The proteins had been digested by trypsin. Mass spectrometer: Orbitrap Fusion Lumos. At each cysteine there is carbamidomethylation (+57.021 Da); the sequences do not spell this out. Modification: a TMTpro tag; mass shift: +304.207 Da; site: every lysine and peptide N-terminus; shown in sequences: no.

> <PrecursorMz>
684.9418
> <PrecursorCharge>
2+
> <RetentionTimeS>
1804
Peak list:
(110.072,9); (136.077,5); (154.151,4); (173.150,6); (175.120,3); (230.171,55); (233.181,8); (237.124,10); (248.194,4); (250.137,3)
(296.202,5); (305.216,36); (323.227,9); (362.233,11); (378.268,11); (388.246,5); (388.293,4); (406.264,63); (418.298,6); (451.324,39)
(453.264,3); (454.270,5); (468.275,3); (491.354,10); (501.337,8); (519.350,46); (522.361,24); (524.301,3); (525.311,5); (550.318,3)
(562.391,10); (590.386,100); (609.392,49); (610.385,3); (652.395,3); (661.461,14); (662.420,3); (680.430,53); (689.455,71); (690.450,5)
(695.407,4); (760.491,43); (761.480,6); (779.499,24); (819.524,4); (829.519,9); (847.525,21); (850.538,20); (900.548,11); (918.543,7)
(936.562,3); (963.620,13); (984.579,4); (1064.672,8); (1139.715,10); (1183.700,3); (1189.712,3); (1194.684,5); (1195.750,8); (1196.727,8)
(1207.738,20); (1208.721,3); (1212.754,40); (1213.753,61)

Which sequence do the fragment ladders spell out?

In neutral form, the 2+ precursor at m/z 684.9418 has a mass of 1367.869 Da.

Here is the y series, read from the C-terminus and starting from water plus a proton (19.018):
y1 451.324: +432.306 = K(+304.21)
y2 522.361: +71.037 = A
y3 609.392: +87.031 = S
y4 680.430: +71.038 = A
y5 779.499: +99.069 = V
y6 850.538: +71.039 = A
y7 963.620: +113.082 = L/I
From the last y ion to the intact peptide (MH+): 405.26 = T with the terminal +304.21

Reading the b ions from the N-terminus, with a proton (1.007) as the start:
b1 406.264: +405.257 = T with the terminal +304.21
b2 519.350: +113.086 = L/I
b3 590.386: +71.036 = A
b4 689.455: +99.069 = V
b5 760.491: +71.036 = A
b6 847.525: +87.034 = S
From the final b ion to the whole peptide (MH+ minus water): 503.34 = a gap, perhaps A + K(+304.21)

Sequence matched: TLAVASAK (theoretical mass 1367.863 Da). Note that the steps do not separate L from I.

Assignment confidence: very strong, 99%
Ions assigned: y1 at 451.324, y2 at 522.361, y3 at 609.392, y4 at 680.430, y5 at 779.499, y6 at 850.538, y7 at 963.620, b1 at 406.264, b2 at 519.350, b3 at 590.386, b4 at 689.455, b5 at 760.491, b6 at 847.525, y4-H2O at 662.420, y5-H2O at 761.480, b2-H2O at 501.337, b6-H2O at 829.519, b7-H2O at 900.548, a1 at 378.268, a2 at 491.354, a3 at 562.391, a4 at 661.461, whole tag at 305.216